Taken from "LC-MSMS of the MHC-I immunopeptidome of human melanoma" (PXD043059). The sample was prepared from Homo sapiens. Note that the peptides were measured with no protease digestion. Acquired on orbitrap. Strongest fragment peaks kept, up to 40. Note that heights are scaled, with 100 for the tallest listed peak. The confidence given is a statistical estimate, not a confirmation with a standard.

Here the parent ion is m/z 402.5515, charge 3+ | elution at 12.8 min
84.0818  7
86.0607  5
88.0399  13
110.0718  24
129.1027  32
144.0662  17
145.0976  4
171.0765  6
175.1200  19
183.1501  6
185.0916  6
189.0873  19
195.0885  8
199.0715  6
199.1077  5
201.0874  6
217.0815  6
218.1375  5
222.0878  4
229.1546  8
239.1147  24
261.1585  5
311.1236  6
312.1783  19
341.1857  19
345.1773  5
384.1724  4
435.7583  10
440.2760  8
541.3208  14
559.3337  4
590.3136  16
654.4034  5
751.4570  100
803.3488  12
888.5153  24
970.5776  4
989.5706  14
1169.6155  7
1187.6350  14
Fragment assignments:
175.1200 y1 +R
312.1783 y2 +H
440.2760 y3 +K
541.3208 y4 +T
654.4034 y5 +L
751.4570 y6 +P
888.5153 y7 +H
989.5706 y8 +T
217.0815 b2 +DT
435.7583 y7-H2O++
199.0715 b2-H2O
88.0399 a1
189.0873 a2
239.1147 TH internal
84.0818 imm K-NH3
110.0718 imm H
Potential peptides:
1. DTTHPLTKHR [confident]
Molecular formula: C51H84N18O16
Calculated mass: 1204.6313 Da
Bonds covered: 8 of 9
Neutral mass: 1204.633 Da